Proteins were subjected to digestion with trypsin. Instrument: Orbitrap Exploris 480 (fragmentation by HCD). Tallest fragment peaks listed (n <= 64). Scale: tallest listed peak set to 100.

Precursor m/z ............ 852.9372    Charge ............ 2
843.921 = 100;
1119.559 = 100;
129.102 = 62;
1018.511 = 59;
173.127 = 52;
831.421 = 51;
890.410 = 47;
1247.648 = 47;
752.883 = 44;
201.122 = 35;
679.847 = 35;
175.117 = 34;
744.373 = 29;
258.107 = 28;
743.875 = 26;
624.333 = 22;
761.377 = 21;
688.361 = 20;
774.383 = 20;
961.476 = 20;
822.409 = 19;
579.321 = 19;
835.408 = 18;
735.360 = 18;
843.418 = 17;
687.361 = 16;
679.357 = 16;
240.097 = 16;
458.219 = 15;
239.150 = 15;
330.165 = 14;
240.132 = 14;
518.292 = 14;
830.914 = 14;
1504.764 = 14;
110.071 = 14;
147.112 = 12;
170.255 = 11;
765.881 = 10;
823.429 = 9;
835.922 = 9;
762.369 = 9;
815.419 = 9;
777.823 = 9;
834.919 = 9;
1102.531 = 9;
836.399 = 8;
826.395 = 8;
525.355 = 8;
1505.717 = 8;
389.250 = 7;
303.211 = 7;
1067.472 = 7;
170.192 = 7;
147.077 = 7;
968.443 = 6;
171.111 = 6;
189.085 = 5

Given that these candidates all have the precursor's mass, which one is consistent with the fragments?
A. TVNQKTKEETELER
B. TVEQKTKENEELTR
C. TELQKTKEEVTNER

B, peptide TVEQKTKENEELTR. Matched b and y fragment ions: 5 for A, 17 for B and 2 for C.

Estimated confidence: 0.99
Ions assigned:
175.117  y1
389.250  y3
518.292  y4
761.377  y6
890.410  y7
1018.511  y8
1119.559  y9
1247.648  y10
624.333  y10²⁺
688.361  y11²⁺
1504.764  y12
752.883  y12²⁺
201.122  b2
330.165  b3
458.219  b4
687.361  b6
765.881  b13²⁺
1102.531  y9-NH3
679.357  y11-H2O²⁺
679.847  y11-NH3²⁺
743.875  y12-H2O²⁺
744.373  y12-NH3²⁺
173.127  a2
843.921  precursor-H2O²⁺
240.097  internal EQ-H2O
258.107  internal EQ